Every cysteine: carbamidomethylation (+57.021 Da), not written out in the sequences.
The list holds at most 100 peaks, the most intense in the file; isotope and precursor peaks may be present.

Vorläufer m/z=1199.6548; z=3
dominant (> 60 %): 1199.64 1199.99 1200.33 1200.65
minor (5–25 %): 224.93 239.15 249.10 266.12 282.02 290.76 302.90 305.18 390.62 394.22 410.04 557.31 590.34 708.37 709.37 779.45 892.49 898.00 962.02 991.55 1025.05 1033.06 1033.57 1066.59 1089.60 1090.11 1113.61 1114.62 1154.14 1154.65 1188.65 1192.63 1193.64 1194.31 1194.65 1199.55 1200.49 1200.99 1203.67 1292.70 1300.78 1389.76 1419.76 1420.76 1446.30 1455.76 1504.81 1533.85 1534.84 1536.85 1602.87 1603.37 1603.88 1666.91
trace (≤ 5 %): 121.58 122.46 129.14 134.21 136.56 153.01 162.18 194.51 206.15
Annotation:
y3 305.18
y7 708.37
y9 892.49
y10 991.55
y12 1192.63
y14 1419.76
b2 266.12
b3 394.22
b5 590.34
b10 1113.61
b10^2 557.31
b15 1536.85
b18^2 962.02
b20^2 1033.06
b21^2 1089.60
b2-17 249.10
b31-17^2 1602.87
y7 13C 709.37
b20^2 13C 1033.57
b21^2 13C 1090.11
b10 13C 1114.62
y12 13C 1193.64
y14 13C 1420.76
b31-17^2 13C 1603.37
b31-17^2 13C2 1603.88
Interpretation: HQKPVPALNQPGGIVEKEAAIQVSNVAIFNAATGK (0.90)
Modifications: none
Chemical formula: C160H262N46O48
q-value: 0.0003
Protein's organism: Escherichia coli
Precursor neutral mass: 3595.943 Da
Residues whose order the peaks leave open: H1-Q2, P4-V5, P6-Q10, P11-V15, E16-E18, Q22-V23, S24-N25, A27-I28, F29-A32, T33-K35

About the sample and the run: Organism(s): Escherichia coli. Sample details: material: Fanconi anaemia monoubiquitin ligase complex; extract: SCX fractionation; fraction: SCX 25 to 28. Cleavage enzyme: trypsin. Measurements were performed with Q Exactive as the instrument.